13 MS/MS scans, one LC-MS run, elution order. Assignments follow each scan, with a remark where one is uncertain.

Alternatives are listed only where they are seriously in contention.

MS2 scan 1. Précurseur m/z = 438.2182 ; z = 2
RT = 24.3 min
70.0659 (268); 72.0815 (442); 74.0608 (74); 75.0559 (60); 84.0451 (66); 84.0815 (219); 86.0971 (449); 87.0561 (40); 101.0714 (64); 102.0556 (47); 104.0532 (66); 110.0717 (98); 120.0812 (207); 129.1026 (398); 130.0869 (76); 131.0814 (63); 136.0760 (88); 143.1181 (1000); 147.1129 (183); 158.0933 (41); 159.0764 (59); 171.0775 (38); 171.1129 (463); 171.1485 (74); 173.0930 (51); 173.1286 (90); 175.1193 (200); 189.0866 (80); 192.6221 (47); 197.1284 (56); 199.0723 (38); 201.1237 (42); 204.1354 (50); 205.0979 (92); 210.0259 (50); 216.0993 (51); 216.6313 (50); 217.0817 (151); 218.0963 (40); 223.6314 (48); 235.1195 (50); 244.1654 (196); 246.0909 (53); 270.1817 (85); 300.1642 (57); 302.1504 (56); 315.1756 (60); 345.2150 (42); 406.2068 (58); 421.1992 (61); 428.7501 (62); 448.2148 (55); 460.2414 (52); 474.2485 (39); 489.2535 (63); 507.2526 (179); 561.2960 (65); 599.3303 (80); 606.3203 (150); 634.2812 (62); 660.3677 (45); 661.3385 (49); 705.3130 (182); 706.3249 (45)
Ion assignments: no ion series assigned
Peptide candidates: no peptide assigned

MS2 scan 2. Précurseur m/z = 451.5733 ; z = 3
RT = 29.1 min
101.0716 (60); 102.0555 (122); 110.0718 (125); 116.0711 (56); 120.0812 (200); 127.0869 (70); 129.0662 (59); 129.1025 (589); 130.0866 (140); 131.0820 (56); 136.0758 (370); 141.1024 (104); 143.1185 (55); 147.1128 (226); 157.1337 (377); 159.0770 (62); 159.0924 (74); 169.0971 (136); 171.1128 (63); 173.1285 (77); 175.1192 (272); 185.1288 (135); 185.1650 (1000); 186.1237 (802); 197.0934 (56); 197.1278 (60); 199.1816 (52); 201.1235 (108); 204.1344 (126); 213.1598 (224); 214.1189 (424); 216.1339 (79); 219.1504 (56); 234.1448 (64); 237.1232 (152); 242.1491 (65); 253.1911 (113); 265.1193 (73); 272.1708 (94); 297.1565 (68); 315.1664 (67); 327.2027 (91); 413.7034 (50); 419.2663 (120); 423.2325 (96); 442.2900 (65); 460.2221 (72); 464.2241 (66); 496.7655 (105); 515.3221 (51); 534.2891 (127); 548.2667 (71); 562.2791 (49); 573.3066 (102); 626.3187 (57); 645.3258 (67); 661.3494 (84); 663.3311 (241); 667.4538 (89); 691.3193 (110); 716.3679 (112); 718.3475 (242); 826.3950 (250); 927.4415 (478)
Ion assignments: no ion series assigned
Peptide candidates: no confident match

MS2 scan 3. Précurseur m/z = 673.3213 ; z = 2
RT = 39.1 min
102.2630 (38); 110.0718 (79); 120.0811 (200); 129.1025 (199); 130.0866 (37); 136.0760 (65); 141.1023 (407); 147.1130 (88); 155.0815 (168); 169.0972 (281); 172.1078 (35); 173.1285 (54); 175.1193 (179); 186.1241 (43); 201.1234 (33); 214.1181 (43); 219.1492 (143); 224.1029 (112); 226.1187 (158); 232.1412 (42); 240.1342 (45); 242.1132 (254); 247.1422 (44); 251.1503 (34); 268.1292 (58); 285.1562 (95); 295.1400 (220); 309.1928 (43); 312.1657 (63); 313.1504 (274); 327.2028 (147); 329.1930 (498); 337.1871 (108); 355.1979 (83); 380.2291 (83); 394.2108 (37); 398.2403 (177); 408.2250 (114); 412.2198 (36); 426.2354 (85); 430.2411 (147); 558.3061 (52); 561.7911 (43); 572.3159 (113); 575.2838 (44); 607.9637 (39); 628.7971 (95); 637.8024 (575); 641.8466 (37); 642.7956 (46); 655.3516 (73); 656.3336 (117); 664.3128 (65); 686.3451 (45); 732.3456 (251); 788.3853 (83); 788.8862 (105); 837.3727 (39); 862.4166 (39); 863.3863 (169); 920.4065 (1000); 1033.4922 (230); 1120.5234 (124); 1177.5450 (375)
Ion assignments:
  141.1023 a(2)
  155.0815 internal PG
  169.0972 b(2)
  173.1285 internal SI-CO
  175.1193 y(1)
  201.1234 internal SI
  224.1029 internal PGS-H2O
  226.1187 b(3)
  232.1412 y(2)
  242.1132 internal PGS
  285.1562 a(4)
  295.1400 b(4)-H2O
  312.1657 y(3)-NH3
  313.1504 b(4)
  329.1930 y(3)
  355.1979 internal PGSI
  398.2403 a(5)
  408.2250 b(5)-H2O
  412.2198 internal PGSIG
  426.2354 b(5)
  430.2411 y(4)
  628.7971 y(12)-H2O 2+
  637.8024 y(12) 2+
  664.3128 p-H2O 2+
  732.3456 y(6)
  863.3863 y(7)
  920.4065 y(8)
  1033.4922 y(9)
  1120.5234 y(10)
  1177.5450 y(11)
Peptide candidates: {"APGSIGMC(+71.04)QTPGR": "75%"}

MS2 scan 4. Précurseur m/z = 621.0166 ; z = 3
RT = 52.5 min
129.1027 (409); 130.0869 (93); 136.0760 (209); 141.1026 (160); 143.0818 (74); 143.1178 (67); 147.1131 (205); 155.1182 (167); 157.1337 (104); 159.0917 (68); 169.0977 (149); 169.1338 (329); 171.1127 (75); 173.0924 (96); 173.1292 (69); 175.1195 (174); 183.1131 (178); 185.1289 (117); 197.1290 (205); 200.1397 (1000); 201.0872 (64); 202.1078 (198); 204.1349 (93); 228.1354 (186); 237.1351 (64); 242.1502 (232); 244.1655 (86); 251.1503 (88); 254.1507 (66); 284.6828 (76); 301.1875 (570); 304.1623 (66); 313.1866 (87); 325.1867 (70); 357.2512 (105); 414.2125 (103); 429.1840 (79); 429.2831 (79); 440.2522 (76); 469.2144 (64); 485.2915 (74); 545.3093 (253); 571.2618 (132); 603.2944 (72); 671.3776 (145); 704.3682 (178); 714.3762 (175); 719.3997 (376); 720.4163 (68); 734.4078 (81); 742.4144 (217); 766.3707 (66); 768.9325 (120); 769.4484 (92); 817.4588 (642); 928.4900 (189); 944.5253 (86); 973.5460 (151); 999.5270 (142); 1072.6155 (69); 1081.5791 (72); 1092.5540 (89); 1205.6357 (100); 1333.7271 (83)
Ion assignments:
  129.1027 y(1)-H2O
  130.0869 y(1)-NH3
  147.1131 y(1)
  200.1397 a(2)
  204.1349 y(2)
  228.1354 b(2)
  254.1507 internal PVG
  301.1875 y(3)
  325.1867 b(3)
  429.2831 y(4)
  440.2522 internal PVGSV
  545.3093 y(15) 3+
  719.3997 y(13) 2+
  768.9325 y(14) 2+
  817.4588 y(15) 2+
  944.5253 y(8)
  1081.5791 y(9)
Peptide candidates: {"NIPVGSVIHC(+57.02)VE(+14.02)LKPGK": "80%", "NIPVGSVIHC(+57.02)VELK(+14.02)PGK": "5%"}
Too few site-determining ions to place the modification firmly.

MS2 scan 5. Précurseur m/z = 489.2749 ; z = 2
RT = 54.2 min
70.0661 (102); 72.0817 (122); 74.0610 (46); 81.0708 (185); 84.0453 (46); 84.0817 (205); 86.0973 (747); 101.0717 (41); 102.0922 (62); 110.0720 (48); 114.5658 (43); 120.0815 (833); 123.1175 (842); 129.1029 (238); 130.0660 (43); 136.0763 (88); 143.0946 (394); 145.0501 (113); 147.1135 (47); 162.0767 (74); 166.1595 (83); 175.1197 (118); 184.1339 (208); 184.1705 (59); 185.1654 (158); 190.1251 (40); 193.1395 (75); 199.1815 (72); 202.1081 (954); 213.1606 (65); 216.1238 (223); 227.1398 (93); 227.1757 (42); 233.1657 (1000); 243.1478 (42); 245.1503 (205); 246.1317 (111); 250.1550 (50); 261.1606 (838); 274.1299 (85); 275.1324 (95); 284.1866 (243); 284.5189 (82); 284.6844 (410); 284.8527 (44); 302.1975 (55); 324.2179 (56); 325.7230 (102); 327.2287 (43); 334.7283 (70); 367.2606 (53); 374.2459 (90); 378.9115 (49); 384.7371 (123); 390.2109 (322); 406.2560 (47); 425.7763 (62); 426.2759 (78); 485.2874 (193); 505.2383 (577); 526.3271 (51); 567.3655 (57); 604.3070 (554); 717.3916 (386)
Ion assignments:
  72.0817 imm(V)
  86.0973 imm(L/I)
  120.0815 imm(F)
  175.1197 y(1)
  185.1654 internal IV-CO
  199.1815 internal LI-CO
  213.1606 internal IV
  227.1757 internal LI
  233.1657 a(2)
  243.1478 b(2)-H2O
  261.1606 b(2)
  374.2459 b(3)
  390.2109 y(4)
  505.2383 y(5)
  604.3070 y(6)
  717.3916 y(7)
Peptide candidates: {"FLIVN(+0.98)GASR": "99%"}
Modifications: deamidation on N5
Monoisotopic mass: 976.5342 Da
Error: +1.1 ppm
Backbone bonds with an ion: 5 of 8

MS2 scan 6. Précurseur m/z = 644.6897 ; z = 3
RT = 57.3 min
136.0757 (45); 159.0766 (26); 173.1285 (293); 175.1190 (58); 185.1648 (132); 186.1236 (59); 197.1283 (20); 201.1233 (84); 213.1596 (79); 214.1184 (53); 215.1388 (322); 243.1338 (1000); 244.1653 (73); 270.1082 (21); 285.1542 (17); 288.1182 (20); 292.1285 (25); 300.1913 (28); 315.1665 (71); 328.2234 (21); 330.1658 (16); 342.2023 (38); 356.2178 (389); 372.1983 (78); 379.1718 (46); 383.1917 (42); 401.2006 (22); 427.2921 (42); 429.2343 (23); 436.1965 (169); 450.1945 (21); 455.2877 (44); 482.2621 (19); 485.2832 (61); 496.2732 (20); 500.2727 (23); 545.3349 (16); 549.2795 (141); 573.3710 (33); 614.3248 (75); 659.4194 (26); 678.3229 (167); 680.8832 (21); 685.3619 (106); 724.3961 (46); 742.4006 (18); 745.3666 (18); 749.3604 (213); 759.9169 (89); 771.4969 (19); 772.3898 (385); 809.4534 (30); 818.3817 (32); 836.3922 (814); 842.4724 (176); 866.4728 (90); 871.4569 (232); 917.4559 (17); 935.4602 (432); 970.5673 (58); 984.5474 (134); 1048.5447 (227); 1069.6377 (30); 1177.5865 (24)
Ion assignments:
  136.0757 imm(Y)
  173.1285 a(2)
  175.1190 y(1)
  201.1233 b(2)
  315.1665 b(3)
  614.3248 b(12)-NH3 2+
  680.8832 y(12) 2+
  724.3961 y(13) 2+
  759.9169 y(14) 2+
  809.4534 y(15) 2+
  842.4724 y(8)
  866.4728 y(16) 2+
  970.5673 y(9)
  1069.6377 y(10)
Peptide candidates: {"TVNVASYQVKPGD(+14.02)VVSVR": "60%"}

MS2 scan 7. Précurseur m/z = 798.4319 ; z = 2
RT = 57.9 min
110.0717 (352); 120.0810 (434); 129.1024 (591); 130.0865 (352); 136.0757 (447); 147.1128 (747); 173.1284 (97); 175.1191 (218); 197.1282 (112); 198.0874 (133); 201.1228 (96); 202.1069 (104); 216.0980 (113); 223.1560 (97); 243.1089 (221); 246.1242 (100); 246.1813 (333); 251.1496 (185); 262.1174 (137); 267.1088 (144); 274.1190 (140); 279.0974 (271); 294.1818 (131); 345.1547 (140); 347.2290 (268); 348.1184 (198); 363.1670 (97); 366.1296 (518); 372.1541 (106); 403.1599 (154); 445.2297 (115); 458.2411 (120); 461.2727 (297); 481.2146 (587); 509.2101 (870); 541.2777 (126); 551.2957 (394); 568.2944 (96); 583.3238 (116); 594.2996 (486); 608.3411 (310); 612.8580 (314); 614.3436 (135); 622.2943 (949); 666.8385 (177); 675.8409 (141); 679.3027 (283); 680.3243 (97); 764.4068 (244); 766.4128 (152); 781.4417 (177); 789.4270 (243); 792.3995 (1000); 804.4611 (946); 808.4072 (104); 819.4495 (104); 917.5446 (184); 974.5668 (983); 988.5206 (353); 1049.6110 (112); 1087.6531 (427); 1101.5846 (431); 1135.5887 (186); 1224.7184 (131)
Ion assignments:
  110.0717 imm(H)
  120.0810 imm(F)
  129.1024 y(1)-H2O
  130.0865 y(1)-NH3
  147.1128 y(1)
  173.1284 internal TV-CO
  197.1282 internal PV
  198.0874 internal NT-H2O
  201.1228 internal TV
  216.0980 internal NT
  223.1560 internal HL-CO
  243.1089 a(3)
  246.1813 y(2)
  251.1496 internal HL
  262.1174 internal FN
  345.1547 internal FNT-H2O
  347.2290 y(3)
  363.1670 internal FNT
  372.1541 b(4)
  445.2297 b(9) 2+
  458.2411 internal PVFN
  461.2727 y(4)
  481.2146 a(5)
  509.2101 b(5)
  568.2944 b(11) 2+
  594.2996 a(6)
  608.3411 y(5)
  612.8580 y(11) 2+
  622.2943 b(6)
  666.8385 b(13)-H2O 2+
  675.8409 b(13) 2+
  764.4068 a(8)
  789.4270 p-H2O 2+
  792.3995 b(8)
  804.4611 y(7)
  917.5446 y(8)
  974.5668 y(9)
  988.5206 b(10)
  1087.6531 y(10)
  1135.5887 b(11)
  1224.7184 y(11)
Peptide candidates: {"(+27.99)-GGQTHLGLPVFNTVK": "55%", "GGQT(+27.99)HLGLPVFNTVK": "35%"}
Too few site-determining ions to place the modification firmly.

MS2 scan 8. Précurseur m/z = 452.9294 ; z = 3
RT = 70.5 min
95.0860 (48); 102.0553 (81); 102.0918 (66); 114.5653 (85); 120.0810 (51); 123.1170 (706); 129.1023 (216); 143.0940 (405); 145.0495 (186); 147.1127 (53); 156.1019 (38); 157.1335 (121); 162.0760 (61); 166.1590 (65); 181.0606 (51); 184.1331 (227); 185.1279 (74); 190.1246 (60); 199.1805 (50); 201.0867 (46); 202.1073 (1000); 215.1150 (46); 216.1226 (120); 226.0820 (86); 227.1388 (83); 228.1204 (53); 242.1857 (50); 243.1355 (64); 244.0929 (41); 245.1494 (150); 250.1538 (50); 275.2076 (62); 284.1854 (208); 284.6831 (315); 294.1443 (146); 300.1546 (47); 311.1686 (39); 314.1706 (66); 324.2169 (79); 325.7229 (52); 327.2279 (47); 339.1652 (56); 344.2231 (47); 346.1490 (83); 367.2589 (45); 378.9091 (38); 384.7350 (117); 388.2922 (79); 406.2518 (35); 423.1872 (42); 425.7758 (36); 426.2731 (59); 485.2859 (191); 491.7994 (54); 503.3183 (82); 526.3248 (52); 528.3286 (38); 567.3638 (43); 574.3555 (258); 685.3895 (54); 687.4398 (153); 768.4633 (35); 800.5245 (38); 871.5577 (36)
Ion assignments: no ion series assigned
Peptide candidates: no confident match

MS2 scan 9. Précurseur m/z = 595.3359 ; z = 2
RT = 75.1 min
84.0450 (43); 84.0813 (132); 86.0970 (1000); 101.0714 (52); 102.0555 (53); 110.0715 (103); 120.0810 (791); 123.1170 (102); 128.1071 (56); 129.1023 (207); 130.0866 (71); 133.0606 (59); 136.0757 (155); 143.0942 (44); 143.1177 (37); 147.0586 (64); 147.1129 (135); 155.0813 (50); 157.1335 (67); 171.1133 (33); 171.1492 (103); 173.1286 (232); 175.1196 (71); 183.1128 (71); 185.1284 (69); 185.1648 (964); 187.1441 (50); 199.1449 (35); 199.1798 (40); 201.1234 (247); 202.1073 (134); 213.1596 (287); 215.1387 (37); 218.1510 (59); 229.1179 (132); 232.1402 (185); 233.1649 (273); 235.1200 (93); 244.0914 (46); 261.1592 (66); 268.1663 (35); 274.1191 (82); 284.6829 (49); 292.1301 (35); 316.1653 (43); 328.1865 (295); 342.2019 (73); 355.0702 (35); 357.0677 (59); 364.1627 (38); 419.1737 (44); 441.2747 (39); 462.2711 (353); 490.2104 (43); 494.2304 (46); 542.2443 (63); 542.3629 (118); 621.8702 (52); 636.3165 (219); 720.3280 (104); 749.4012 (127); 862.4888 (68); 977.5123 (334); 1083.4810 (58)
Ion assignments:
  84.0813 imm(K-NH3)
  86.0970 imm(L/I)
  120.0810 imm(F)
  129.1023 y(1)-H2O
  130.0866 y(1)-NH3
  147.1129 y(1)
  185.1648 a(2)
  201.1234 y(2)-NH3
  213.1596 b(2)
  218.1510 y(2)
  229.1179 internal ID
  316.1653 internal PFA
  328.1865 b(3)
  342.2019 internal IDL
  419.1737 internal C(+71.04)PF
  441.2747 b(4)
  462.2711 y(4)
  490.2104 internal C(+71.04)PFA
  636.3165 y(5)
  749.4012 y(6)
  862.4888 y(7)
  977.5123 y(8)
Peptide candidates: {"VIDLIC(+71.04)PFAK": "90%"}
Modifications: propionamide on C6
Monoisotopic mass: 1188.6577 Da
Error: -0.4 ppm
Backbone bonds with an ion: 7 of 9

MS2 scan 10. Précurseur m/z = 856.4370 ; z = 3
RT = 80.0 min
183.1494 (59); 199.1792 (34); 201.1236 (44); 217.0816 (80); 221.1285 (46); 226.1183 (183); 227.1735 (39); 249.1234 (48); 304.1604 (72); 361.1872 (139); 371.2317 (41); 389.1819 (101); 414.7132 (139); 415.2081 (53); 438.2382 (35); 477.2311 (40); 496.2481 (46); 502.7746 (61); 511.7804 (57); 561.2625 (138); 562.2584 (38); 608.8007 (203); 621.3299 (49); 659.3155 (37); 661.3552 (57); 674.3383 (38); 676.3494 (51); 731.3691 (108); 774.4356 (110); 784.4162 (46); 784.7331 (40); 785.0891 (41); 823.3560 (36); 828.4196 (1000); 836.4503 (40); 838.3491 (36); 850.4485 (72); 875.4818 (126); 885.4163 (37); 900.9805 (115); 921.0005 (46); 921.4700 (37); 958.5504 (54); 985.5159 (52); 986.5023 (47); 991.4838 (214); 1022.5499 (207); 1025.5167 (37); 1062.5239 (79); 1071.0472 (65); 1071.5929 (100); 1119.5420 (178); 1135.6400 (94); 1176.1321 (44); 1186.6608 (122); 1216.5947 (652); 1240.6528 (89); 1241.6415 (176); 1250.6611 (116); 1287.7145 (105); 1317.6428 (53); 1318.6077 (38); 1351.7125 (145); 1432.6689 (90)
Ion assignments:
  199.1792 internal IL-CO
  217.0816 internal DT
  221.1285 internal TF-CO
  226.1183 internal PGA
  227.1735 internal IL
  249.1234 internal TF
  304.1604 b(2)
  389.1819 internal PGAY
  414.7132 y(8) 2+
  438.2382 b(7) 2+
  477.2311 internal TFID
  496.2481 y(9) 2+
  502.7746 b(8)-H2O 2+
  511.7804 b(8) 2+
  561.2625 y(5)
  608.8007 y(12) 2+
  659.3155 y(13) 2+
  674.3383 y(6)
  676.3494 b(11) 2+
  731.3691 y(7)
  774.4356 b(6)
  828.4196 y(8)
  875.4818 b(7)
  991.4838 y(9)
  1022.5499 b(8)
  1062.5239 y(10)
  1119.5420 y(11)
  1135.6400 b(9)
  1216.5947 y(12)
  1250.6611 b(10)
  1317.6428 y(13)
  1351.7125 b(11)
  1432.6689 y(14)
Peptide candidates: {"(+27.99)-FKM(+15.99)PILTFIDTPGAYPGIGAEER": "65%"}

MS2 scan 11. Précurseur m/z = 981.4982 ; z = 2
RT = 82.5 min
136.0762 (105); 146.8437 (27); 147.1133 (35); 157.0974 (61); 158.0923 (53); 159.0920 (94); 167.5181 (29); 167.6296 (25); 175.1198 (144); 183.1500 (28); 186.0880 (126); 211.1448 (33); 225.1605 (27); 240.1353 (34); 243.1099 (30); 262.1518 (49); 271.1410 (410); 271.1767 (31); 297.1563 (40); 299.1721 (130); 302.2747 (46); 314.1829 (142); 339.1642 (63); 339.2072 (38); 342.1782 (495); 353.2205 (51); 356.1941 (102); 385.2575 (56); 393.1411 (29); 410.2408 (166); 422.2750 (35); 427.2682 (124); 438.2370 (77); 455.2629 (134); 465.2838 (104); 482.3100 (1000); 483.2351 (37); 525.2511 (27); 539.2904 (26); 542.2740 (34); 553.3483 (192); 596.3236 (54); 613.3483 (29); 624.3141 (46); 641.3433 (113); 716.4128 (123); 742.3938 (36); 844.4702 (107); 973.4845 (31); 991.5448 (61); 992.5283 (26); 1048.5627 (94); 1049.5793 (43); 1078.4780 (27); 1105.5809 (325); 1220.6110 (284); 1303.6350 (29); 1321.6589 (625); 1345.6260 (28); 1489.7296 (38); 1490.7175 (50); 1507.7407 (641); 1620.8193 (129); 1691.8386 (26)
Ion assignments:
  136.0762 imm(Y)
  158.0923 y(1)-NH3
  159.0920 imm(W)
  175.1198 y(1)
  243.1099 b(3)
  271.1767 y(2)-NH3
  299.1721 internal NAL
  385.2575 y(3)
  465.2838 y(4)-NH3
  482.3100 y(4)
  542.2740 internal LWNQ
  553.3483 y(5)
  716.4128 y(6)
  844.4702 y(7)
  991.5448 y(8)
  1048.5627 y(9)
  1105.5809 y(10)
Peptide candidates: {"GANALWNQGGFQYAPPIR picked at isotope +2": "90%", "GANLAWNQGGFQYAPPIR picked at isotope +2": "5%"}
These differ by one swap of neighbours.
Modifications: none
Monoisotopic mass: 1958.9751 Da
Backbone bonds with an ion: 10 of 17

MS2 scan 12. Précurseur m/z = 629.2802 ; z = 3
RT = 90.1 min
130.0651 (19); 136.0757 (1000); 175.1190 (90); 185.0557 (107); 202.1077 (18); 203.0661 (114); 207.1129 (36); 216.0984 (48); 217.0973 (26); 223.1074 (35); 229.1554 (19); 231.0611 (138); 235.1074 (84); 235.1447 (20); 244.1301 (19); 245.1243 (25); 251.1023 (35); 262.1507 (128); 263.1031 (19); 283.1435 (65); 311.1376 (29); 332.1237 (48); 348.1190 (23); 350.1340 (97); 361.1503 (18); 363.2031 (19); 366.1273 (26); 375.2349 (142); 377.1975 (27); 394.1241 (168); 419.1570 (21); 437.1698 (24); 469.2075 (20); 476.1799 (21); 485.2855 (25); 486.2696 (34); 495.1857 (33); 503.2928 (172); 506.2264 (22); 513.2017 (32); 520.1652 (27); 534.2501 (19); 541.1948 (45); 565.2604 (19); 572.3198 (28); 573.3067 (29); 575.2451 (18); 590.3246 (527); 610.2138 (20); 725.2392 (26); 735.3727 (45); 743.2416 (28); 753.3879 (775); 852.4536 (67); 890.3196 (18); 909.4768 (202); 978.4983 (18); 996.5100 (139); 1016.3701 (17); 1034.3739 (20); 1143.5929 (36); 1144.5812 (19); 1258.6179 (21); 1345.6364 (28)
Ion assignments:
  136.0757 imm(Y)
  175.1190 y(1)
  203.0661 a(2)
  207.1129 internal FS-CO
  216.0984 internal SQ
  217.0973 internal FS-H2O
  223.1074 internal YS-CO
  231.0611 b(2)
  235.1074 internal FS
  244.1301 internal SGV
  245.1243 y(2)-NH3
  251.1023 internal YS
  262.1507 y(2)
  263.1031 internal DF
  283.1435 internal YF-CO
  311.1376 internal YF
  332.1237 internal FSD-H2O
  350.1340 internal FSD
  366.1273 a(3)
  375.2349 y(3)
  377.1975 y(6) 2+
  394.1241 b(3)
  437.1698 internal SDFS
  485.2855 y(4)-H2O
  486.2696 y(4)-NH3
  503.2928 y(4)
  541.1948 b(4)
  572.3198 y(5)-H2O
  590.3246 y(5)
  610.2138 b(5)-H2O
  725.2392 b(6)-H2O
  735.3727 y(6)-H2O
  753.3879 y(6)
  852.4536 y(7)
  890.3196 b(7)
  909.4768 y(8)
  978.4983 y(9)-H2O
  996.5100 y(9)
  1016.3701 b(9)-H2O
  1034.3739 b(9)
  1345.6364 y(12)
Peptide candidates: {"N(+0.98)DYFSDFSGVYSQISR": "99%"}
Modifications: deamidation on N1
Monoisotopic mass: 1884.8166 Da
Error: +1.1 ppm
Backbone bonds with an ion: 12 of 15

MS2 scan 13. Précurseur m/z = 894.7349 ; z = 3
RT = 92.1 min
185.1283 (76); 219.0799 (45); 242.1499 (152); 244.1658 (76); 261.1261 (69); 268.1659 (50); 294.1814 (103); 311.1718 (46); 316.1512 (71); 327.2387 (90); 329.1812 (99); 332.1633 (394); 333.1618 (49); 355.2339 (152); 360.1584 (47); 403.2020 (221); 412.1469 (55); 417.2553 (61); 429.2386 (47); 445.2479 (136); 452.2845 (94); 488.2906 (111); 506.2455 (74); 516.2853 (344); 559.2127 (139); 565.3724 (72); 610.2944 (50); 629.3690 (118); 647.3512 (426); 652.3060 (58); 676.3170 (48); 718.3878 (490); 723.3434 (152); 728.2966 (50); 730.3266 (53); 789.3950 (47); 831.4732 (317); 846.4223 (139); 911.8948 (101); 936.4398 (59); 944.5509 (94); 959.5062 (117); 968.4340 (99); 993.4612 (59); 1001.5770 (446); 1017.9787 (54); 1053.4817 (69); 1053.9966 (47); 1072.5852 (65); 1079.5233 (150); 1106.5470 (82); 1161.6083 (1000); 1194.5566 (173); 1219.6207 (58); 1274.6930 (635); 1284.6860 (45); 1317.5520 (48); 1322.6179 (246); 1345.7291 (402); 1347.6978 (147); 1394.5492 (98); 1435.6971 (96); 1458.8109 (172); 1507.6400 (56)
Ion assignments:
  294.1814 y(2)
  728.2966 y(6)
  911.8948 b(17)-H2O 2+
  968.4340 b(18)-H2O 2+
  1394.5492 y(12)
  1507.6400 y(13)
Peptide candidates: {"DPEGYAVLTDILGDEDHLGDM(+15.99)DFK picked at isotope +1": "55%"}

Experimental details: The enzyme used for digestion was trypsin. Fragmentation: HCD; instrument: Q Exactive HF-X.